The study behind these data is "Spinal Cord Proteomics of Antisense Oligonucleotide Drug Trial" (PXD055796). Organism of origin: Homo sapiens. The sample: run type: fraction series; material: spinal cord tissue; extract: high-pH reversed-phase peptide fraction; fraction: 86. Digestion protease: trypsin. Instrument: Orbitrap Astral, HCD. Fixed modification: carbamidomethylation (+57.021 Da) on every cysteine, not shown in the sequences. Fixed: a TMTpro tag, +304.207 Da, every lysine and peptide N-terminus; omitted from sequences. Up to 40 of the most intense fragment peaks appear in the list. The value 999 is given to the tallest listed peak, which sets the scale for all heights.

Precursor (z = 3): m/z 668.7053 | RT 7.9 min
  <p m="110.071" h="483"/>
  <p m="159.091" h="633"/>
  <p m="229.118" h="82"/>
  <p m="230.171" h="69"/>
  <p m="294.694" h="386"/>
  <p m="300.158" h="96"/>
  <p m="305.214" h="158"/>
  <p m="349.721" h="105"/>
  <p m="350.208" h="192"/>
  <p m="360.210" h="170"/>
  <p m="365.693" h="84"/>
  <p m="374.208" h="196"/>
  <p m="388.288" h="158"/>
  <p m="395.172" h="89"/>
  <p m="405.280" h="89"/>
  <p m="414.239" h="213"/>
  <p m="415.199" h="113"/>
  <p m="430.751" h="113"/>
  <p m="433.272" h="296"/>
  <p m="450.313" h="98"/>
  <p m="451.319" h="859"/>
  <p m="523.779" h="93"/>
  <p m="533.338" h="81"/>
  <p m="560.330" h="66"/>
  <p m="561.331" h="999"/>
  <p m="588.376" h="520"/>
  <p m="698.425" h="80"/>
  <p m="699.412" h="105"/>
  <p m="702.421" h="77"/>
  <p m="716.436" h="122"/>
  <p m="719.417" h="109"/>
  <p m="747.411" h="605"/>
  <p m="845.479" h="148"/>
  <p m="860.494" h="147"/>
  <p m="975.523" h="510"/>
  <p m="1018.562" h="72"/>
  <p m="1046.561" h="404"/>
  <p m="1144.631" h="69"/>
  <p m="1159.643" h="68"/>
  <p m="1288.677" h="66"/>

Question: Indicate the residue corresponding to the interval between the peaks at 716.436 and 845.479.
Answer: Peak-to-peak difference 129.043; matches glutamate (E), residue mass 129.043.

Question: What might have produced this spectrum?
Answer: QQWIDAIEQHK - 90%

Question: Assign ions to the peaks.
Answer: 451.319 y1 | 588.376 y2 | 294.694 y2(2+) | 716.436 y3 | 845.479 y4 | 1144.631 y7 | 433.272 b1 | 561.331 b2 | 747.411 b3 | 860.494 b4 | 975.523 b5 | 1046.561 b6 | 1159.643 b7 | 1288.677 b8 | 698.425 y3-H2O | 699.412 y3-NH3 | 350.208 y3-NH3(2+) | 414.239 y4-H2O(2+) | 405.280 a1 | 533.338 a2 | 719.417 a3 | 1018.562 a6 | 229.118 int(ID) | 415.199 int(WID) | 110.071 imm(H) | 159.091 imm(W) | 305.214 cleaved tag